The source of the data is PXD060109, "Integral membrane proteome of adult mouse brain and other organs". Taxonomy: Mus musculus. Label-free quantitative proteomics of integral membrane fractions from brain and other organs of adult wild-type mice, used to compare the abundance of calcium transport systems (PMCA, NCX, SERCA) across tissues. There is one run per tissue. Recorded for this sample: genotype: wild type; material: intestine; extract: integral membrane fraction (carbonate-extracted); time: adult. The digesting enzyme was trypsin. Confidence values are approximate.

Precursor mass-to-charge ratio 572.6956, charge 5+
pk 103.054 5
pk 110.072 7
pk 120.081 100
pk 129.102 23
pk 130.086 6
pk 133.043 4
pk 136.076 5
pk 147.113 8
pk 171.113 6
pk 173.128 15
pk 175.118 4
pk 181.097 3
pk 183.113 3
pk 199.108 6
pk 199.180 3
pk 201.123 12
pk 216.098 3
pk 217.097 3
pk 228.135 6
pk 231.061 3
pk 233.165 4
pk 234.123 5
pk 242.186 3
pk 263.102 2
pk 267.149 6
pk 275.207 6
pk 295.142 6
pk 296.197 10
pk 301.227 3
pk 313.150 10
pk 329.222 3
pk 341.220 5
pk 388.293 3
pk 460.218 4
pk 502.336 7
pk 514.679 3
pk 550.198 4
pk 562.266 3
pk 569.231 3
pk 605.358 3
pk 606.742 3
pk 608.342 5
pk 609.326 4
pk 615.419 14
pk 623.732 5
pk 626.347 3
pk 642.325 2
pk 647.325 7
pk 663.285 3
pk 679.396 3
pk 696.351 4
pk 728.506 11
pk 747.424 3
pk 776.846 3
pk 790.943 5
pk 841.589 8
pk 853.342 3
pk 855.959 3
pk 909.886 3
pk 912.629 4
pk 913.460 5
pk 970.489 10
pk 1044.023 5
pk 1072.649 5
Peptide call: LSIPTNFFDDESHFHC[Carbamidomethyl]ALILNLKK
Confidence: secure, 99%
PTMs: carbamidomethylation on C16
Formula: C131H199N33O37S
Calculated mass: 2858.4425 Da
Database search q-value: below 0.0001
Protein match: Lymphocyte antigen 75 (Ly75, Q60767)
Observed mass: 2858.442 Da
Order not shown by the fragments: L1-S2, I3-N6, D9-E11, H13-F14
Identified fragments: 110.072 (imm(H)); 120.081 (imm(F)); 129.102 (y1-H2O+); 130.086 (y1-NH3+); 133.043 (imm(C(cam))); 147.113 (y1+); 171.113 (internal PT-CO); 173.128 (a2+); 181.097 (internal PT-H2O); 183.113 (b2-H2O+); 199.108 (internal PT); 201.123 (b2+); 216.098 (internal TN); 228.135 (internal LN); 231.061 (internal DD); 242.186 (internal LK); 263.102 (internal FD); 267.149 (internal FF-CO); 275.207 (y2+); 295.142 (internal FF); 296.197 (b3-H2O+); 313.150 (internal PTN); 341.220 (internal ILN); 388.293 (y3+); 460.218 (internal PTNF); 502.336 (y4+); 605.358 (y10++); 608.342 (b6-H2O+); 609.326 (b6-NH3+); 615.419 (y5+); 626.347 (b6+); 647.325 (y16+++); 696.351 (y17+++); 728.506 (y6+); 747.424 (y12++); 790.943 (y13++); 841.589 (y7+); 912.629 (y8+); 970.489 (y16++); 1044.023 (y17++); 1072.649 (y9+)